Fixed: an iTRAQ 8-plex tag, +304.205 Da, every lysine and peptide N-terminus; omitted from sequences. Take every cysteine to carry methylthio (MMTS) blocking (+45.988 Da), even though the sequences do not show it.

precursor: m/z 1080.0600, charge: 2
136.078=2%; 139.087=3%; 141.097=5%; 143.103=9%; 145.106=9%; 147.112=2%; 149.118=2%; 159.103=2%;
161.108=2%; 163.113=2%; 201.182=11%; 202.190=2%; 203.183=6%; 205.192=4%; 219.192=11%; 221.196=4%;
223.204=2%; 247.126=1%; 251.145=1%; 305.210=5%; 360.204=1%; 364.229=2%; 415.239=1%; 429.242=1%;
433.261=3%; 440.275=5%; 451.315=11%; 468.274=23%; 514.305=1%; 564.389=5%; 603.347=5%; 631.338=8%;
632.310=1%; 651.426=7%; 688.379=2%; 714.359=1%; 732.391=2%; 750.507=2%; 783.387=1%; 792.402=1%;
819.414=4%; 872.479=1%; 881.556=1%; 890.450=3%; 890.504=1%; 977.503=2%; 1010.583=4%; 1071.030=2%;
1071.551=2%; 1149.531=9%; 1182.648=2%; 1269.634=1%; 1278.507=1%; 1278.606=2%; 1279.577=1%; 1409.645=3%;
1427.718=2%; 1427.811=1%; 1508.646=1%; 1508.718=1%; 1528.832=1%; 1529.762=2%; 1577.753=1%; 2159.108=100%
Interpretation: YYTSASGDEMVSLK
Match confidence: 0.99
Alternatives: none
Molecular formula: C81[13C]14H151N21[15N]2O31S
Precursor mass error: -1.1 ppm
Share of listed intensity explained: 63%
Backbone bonds with an ion: 11 of 13
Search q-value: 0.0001
Protein's organism: Homo sapiens
Stretches of unproven order: G7-D8, S12-L13
Fragment assignments: Imm-Y 136.078, cleaved tag 305.210, a_1 440.275, y_1 451.315, b_1 468.274, a_2 603.347, b_2 631.338, y_3 651.426, y_11++ 714.359, b_3 732.391, y_4 750.507, b_4 819.414, y_5 881.556, b_5 890.450, b_6 977.503, y_6 1010.583, prec-NH3++ 1071.551, b_8 1149.531, y_8 1182.648, b_10 1409.645, y_11 1427.718, prec 2159.108

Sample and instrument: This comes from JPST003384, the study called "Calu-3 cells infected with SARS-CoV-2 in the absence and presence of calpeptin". The sample analysed here came from Homo sapiens. Experimental condition: strain: Calu-3; material: cells. Protein cleavage by trypsin. Instrument | TripleTOF 5600.